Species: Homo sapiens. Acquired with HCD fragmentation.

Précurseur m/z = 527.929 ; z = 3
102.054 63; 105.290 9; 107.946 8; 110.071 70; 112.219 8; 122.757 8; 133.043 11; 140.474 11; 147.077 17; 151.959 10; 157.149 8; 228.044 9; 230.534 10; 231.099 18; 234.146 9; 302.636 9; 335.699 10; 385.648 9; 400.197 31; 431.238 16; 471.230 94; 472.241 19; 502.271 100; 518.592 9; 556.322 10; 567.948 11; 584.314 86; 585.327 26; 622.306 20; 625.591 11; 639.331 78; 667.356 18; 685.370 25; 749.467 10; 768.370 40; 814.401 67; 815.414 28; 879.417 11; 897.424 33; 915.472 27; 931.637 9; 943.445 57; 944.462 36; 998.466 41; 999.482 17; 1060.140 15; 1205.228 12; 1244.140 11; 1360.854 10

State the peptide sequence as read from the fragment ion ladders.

Precursor: m/z 527.929; charge: 3+; neutral mass: 1580.765 Da.

y-ion series, C-terminus onward, starting at 19.018 (water plus a proton):
y1 147.077: +128.059 = Q
y3 431.238: +284.161 = a mass that would fit Q + R
y4 502.271: +71.033 = A
y5 639.331: +137.060 = H
y6 768.370: +129.039 = E
y7 897.424: +129.054 = E
y8 998.466: +101.042 = T
Difference between MH+ and the last y ion: 583.31 = residues left unassigned

Start at 1.007 (a proton) and follow the b series from the N-terminus:
b? 400.197: +399.190 = residues left unassigned
b? 471.230: +71.033 = A
b? 584.314: +113.084 = L/I
b? 685.370: +101.056 = T
b? 814.401: +129.031 = E
b? 943.445: +129.044 = E

Reading, N- to C-terminus: {399.190}ALTEEHA{284.161}Q (unresolved stretches are given as masses). L is written for L/I.

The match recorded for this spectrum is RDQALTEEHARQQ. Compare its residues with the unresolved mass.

The gap of 399.190 is RDQ, calculated 399.187.
The gap of 284.161 is RQ, calculated 284.160.
The peptide's calculated mass is 1580.766 Da.

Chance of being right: 0.99
Explained peaks: 102.054 (imm E), 110.071 (imm H), 147.077 (y1), 231.099 (int TE), 400.197 (b3), 431.238 (y3), 471.230 (b4), 502.271 (y4), 556.322 (a5), 584.314 (b5), 622.306 (y5-NH3), 639.331 (y5), 667.356 (b6-H2O), 685.370 (b6), 768.370 (y6), 814.401 (b7), 879.417 (y7-H2O), 897.424 (y7), 943.445 (b8), 998.466 (y8)